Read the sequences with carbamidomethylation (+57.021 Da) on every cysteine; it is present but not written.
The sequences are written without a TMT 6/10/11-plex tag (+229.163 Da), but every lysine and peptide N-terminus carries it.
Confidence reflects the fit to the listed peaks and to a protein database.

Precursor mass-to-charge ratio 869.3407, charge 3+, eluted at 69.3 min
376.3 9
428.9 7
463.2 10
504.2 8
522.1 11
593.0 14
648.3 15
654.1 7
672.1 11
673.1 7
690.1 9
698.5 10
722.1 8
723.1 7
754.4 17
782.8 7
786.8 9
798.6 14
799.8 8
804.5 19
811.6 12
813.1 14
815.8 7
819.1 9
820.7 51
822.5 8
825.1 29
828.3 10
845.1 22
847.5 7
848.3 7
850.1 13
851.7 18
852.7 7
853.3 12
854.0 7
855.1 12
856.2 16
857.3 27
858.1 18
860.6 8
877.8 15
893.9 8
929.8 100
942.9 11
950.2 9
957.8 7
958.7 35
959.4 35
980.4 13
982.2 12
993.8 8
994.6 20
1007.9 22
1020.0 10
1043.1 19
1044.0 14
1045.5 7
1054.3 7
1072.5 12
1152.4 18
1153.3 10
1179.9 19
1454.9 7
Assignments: 522.1 (y5); 593.0 (y6); 722.1 (y7); 853.3 (y8); 982.2 (y9); 856.2 (b6); 1152.4 (b8); 690.1 (b10++); 813.1 (b12++); 877.8 (b13++); 942.9 (b14++); 1007.9 (b15++); 1043.1 (b16++); 1179.9 (b19++); 504.2 (y5-H2O); 1054.3 (b8-H3PO4); 698.5 (b11-H3PO4++); 893.9 (b14-H3PO4++); 958.7 (b15-H3PO4++); 993.8 (b16-H3PO4++); 828.3 (b13-H3PO4++ or a6); 1153.3 (b8 13C)
Interpretation: AGEQQLS[Phospho]EPEDMEMEAGDTDD (90%)
Modified residues: phosphorylation on S7
Calculated mass: 2604.9924 Da
Error: +3.0 ppm
Matched intensity: 32%
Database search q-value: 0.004
Source protein: Ubiquitin carboxyl-terminal hydrolase 7 (Usp7, Q6A4J8)
Protein positions: 13-33
Specificity: one end was not made by the enzyme
Residues whose order the peaks leave open: A1-L6, S7-E8, P9-E10, D11-M12, G17-T19

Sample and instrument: Sample source (organism): Mus musculus. Peptides were produced with trypsin as the protease. Fragmentation method: CID. Expect fragment mass errors of up to 0.5 m/z.